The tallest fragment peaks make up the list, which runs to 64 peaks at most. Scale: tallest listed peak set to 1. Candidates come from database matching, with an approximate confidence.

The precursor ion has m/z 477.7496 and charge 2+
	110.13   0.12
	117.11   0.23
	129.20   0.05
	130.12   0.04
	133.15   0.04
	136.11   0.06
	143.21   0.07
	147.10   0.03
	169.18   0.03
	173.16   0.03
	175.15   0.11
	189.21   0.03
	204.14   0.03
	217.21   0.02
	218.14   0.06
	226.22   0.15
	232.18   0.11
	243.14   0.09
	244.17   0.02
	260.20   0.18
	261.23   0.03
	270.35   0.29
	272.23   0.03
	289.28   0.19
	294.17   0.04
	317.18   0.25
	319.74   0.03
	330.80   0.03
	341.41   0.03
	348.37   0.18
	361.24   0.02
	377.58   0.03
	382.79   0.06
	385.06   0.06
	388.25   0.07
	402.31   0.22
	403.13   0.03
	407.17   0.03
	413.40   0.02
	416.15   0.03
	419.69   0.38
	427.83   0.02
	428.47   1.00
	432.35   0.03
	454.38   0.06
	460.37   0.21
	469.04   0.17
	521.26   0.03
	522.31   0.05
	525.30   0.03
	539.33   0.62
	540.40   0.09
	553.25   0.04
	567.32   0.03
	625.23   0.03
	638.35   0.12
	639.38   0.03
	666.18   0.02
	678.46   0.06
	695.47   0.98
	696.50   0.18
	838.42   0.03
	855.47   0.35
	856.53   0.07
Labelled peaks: 175.15 [y1], 289.28 [y2], 402.31 [y3], 539.33 [y4], 270.35 [y4(2+)], 638.35 [y5], 319.74 [y5(2+)], 695.47 [y6], 348.37 [y6(2+)], 855.47 [y7], 428.47 [y7(2+)], 260.20 [b2], 317.18 [b3], 416.15 [b4], 553.25 [b5], 272.23 [y2-17], 522.31 [y4-17], 678.46 [y6-17], 838.42 [y7-17], 243.14 [b2-17], 232.18 [a2], 388.25 [a4], 525.30 [a5], 469.04 [prec-18(2+)], 110.13 [imm. H], 403.13 [y3 M+1], 540.40 [y4 M+1], 639.38 [y5 M+1], 696.50 [y6 M+1], 856.53 [y7 M+1]
Proposed peptide: VC[Carbamidomethyl]GVHLNR
Reliability: 99%
Competing matches: -
Molecular formula: C39H67N15O11S
Calculated mass: 953.4865 Da
Species: Homo sapiens
Measured neutral mass: 953.485 Da
Peptide ends: one end was not made by the enzyme
Stretches of unproven order: none

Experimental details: Organisms in this study: Homo sapiens and Human coronavirus OC43. The sample: strain: HEK293; material: cells. The enzyme used for digestion was trypsin. For these measurements the instrument was Orbitrap Fusion Lumos and fragmentation was done by HCD. Expect fragment mass errors of up to 0.5 m/z.